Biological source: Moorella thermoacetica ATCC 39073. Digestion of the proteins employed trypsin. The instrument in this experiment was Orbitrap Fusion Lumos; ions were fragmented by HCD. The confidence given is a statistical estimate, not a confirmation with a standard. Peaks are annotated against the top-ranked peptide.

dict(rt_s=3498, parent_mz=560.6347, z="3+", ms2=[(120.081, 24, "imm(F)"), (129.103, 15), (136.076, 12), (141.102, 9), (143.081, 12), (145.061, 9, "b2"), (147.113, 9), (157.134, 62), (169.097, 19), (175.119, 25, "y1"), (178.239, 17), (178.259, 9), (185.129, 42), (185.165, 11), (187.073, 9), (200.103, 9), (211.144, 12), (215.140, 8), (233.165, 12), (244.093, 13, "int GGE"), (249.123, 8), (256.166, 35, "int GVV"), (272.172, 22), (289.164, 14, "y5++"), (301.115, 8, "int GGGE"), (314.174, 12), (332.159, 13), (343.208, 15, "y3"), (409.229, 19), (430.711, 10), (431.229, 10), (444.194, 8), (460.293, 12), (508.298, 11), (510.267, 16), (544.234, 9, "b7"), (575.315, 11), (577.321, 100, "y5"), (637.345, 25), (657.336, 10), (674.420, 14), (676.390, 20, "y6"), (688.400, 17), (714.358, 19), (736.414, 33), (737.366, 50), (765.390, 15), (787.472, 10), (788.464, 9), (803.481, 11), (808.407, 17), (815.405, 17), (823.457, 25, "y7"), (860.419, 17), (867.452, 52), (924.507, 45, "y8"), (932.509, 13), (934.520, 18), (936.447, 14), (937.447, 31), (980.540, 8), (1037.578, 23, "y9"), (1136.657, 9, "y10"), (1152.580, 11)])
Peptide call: SGGGEGVVITFVPHPAR [99%]
Chemical formula: C75H118N22O22 | Calculated mass: 1678.8791 Da | Matched intensity: 31% | Backbone bonds with an ion: 9 of 16 | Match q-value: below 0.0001